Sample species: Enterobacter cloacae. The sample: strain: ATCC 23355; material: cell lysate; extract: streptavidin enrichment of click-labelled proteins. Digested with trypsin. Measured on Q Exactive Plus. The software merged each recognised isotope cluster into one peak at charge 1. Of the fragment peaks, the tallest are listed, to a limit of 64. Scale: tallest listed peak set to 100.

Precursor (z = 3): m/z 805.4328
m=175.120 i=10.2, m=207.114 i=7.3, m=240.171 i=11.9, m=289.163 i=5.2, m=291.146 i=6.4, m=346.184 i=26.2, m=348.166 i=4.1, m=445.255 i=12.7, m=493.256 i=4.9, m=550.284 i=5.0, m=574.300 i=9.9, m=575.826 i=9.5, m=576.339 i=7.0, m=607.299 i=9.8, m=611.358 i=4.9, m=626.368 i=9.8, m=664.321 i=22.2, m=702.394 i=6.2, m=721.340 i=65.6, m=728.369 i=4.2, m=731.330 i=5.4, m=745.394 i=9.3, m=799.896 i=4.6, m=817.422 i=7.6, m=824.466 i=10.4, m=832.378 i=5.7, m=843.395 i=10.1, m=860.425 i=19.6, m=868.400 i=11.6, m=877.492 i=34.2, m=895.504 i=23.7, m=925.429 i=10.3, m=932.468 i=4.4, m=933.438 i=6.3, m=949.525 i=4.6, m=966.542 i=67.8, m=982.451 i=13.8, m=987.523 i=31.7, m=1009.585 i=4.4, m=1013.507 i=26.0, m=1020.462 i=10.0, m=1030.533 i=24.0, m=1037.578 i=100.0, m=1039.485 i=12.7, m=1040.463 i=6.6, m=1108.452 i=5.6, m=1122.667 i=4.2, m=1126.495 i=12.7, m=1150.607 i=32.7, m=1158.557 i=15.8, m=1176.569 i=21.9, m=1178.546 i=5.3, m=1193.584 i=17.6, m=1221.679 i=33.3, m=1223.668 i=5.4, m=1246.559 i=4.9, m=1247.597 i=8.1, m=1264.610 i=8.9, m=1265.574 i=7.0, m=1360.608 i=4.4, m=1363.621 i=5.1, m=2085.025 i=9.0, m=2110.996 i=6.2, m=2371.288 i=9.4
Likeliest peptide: RIINEPTAAALAYGLDK(carb)EVGNR
ID confidence: fairly confident
Modifications: carbamylation on K17
Calculated monoisotopic mass: 2413.2714 Da
Bond coverage: 15 of 21
Order not shown by the fragments: R1-E5, P6-T7, G14-L15
Fragment annotation: y1 175.120 | y2 289.163 | y3 346.184 | y4 445.255 | y5 574.300 | y6 745.394 | y7 860.425 | y9 1030.533 | y10 1193.584 | b5 626.368 | b7 824.466 | b8 895.504 | b9 966.542 | b10 1037.578 | b11^2 575.826 | b12^2 611.358 | y6-NH3 728.369 | y7-NH3 843.395 | y9-NH3 1013.507 | y10-NH3 1176.569 | y11-NH3 1247.597 | b8-H2O 877.492 | b9-NH3 949.525 | a10 1009.585